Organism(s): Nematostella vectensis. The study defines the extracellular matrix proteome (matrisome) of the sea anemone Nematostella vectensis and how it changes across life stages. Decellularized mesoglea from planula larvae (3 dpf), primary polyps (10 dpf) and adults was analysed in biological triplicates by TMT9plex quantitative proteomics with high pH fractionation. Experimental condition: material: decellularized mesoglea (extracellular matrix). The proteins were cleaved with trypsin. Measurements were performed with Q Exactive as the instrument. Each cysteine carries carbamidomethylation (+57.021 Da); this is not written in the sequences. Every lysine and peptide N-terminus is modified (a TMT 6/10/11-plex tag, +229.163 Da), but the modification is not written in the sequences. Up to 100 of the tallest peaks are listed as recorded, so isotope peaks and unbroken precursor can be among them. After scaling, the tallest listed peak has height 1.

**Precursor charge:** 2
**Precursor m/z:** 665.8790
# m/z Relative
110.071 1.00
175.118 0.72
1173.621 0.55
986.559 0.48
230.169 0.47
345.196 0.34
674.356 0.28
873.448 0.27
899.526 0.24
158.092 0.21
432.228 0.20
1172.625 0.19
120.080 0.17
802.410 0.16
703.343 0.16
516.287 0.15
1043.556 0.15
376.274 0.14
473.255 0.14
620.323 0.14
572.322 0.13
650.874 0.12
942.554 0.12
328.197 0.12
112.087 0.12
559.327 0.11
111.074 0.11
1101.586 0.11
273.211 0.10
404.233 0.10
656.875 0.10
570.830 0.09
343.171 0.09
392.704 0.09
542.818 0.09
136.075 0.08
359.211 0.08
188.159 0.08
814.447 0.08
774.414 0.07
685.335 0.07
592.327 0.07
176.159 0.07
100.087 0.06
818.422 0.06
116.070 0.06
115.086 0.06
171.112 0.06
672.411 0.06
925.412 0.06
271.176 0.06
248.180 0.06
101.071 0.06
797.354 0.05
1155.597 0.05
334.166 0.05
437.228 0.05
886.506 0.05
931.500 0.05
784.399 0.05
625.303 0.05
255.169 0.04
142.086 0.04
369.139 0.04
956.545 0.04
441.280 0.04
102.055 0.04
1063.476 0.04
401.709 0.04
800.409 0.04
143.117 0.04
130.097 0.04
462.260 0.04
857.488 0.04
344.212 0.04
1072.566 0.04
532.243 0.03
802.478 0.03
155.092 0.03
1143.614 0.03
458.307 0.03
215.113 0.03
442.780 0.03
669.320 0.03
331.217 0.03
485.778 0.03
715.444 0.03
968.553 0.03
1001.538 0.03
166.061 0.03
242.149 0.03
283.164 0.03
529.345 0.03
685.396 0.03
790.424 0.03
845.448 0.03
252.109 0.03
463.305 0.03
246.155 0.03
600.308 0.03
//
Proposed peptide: DSPSSVALGLR [almost certain, 99%]
Modifications: only the fixed ones
Formula: C54[13C]4H100N15[15N]O19
Calculated monoisotopic mass: 1329.7455 Da
Error: -1.6 ppm
Share of listed intensity explained: 41%
Measured neutral mass: 1329.743 Da
Fragment assignments:
y1	175.118
y10	986.559
tag ion	230.169
b1	345.196
b7	873.448
y9	899.526
y1-17	158.092
b2	432.228
b6	802.410
b5	703.343
b9	1043.556
y3-17	328.197
immonium R-17	112.087
a2	404.233
prec-18(2+)	656.875
a6	774.414
b5-18	685.335
y2-17	271.176
b6-18	784.399
y4-17	441.280
y8	802.478
y4	458.307
y7	715.444
y10-18	968.553
ALG internal	242.149
y5	529.345
a7	845.448